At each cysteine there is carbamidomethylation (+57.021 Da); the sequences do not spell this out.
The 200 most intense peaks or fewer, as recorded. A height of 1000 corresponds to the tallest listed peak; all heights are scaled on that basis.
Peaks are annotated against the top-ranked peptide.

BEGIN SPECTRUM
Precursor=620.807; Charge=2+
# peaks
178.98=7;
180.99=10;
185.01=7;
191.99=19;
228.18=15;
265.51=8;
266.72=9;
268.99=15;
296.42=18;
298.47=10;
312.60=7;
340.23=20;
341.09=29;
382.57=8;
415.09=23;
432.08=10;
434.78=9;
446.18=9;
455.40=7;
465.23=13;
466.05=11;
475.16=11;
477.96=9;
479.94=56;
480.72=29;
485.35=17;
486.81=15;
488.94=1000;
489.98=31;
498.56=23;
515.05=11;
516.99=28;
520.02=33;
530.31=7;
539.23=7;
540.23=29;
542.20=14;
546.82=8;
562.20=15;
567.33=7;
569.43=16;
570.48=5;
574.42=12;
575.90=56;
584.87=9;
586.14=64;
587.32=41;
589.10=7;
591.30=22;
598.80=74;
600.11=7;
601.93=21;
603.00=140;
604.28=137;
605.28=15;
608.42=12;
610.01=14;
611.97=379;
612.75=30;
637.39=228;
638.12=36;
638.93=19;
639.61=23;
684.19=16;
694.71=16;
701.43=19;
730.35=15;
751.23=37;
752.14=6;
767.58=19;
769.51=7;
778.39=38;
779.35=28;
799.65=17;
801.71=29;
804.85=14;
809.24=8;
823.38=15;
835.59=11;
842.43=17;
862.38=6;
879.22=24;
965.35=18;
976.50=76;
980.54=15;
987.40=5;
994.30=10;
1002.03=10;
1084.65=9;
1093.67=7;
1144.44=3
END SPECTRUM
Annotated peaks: y5 (540.23) | y6 +P (637.39) | y7 +N (751.23) | y8 +Q (879.22) | y9 +P (976.50) | y9++ (488.94) | b5 (604.28) | b5-H2O (586.14) | p-H2O++ (611.97) | b5 iso1 (605.28) | y7 iso1 (752.14)
Peptide: YTPQNPPPGNR (confident)
Share of listed intensity explained: 57% | Protein: NADP-dependent oxidoreductase domain-containing protein (KP509_06G066700, A0A8T2UJ66) | Species: Ceratopteris richardii

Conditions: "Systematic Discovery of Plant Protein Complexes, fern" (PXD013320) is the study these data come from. Biological source: Ceratopteris richardii. Sample conditions: run type: fraction series; material: frond extract; extract: native extract, size exclusion chromatography. The enzyme used for digestion was trypsin. Measurements were performed with Orbitrap Fusion as the instrument. MS2 resolution: low (0.5 m/z tolerance).